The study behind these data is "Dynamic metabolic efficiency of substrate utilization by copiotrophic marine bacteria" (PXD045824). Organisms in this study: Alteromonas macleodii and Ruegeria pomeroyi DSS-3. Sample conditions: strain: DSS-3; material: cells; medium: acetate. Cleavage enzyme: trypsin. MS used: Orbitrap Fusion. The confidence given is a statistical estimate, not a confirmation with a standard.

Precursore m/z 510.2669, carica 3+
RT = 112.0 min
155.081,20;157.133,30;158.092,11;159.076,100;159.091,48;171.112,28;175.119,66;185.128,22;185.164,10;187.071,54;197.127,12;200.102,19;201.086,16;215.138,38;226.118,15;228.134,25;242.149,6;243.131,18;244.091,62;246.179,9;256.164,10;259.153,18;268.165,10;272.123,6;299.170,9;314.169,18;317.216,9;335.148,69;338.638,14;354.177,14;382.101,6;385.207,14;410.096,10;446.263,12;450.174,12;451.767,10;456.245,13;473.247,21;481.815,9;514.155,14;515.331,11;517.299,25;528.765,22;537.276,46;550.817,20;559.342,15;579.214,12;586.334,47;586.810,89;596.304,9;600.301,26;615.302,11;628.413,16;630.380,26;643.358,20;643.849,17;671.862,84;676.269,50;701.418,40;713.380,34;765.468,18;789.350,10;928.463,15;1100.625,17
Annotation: y1 = 175.119 | y3 = 517.299 | y3++ = 259.153 | y7++ = 473.247 | y8++ = 537.276 | y9++ = 586.810 | y10++ = 643.358 | y11++ = 671.862 | b2 = 187.071 | b3 = 244.091 | b5 = 456.245 | y1-NH3 = 158.092 | y4-NH3 = 615.302 | y7-NH3 = 928.463 | y8-NH3++ = 528.765 | a2 = 159.076 | int. AI-CO = 157.133 | int. GL = 171.112 | int. AI = 185.128 | int. QA = 200.102 | int. VQ = 228.134 | int. AGL = 242.149 | int. VQA = 299.170 | int. AIE = 314.169 | imm(W) = 159.091
Putative peptide: DAGLVQAIEDWRR (very high, 99%)
Modified residues: none | Calculated monoisotopic mass: 1527.7794 Da | Mass error: -0.3 ppm | Explained intensity: 54% | Protein match: Cys/Met metabolism PLP-dependent enzyme family protein (SPO3344, Q5LN68) | Residues: 205-217 | Organism: Ruegeria pomeroyi | Observed mass: 1527.779 Da
Likely interfering peptide: VKGDAEILAAIEAVK, 3+, precursor 509.63. Ions: y2 = 246.179 | y3 = 317.216 | y4 = 446.263 | y5 = 559.342 | b6 = 600.301 | y6 = 630.380 | y7 = 701.418 | b7 = 713.380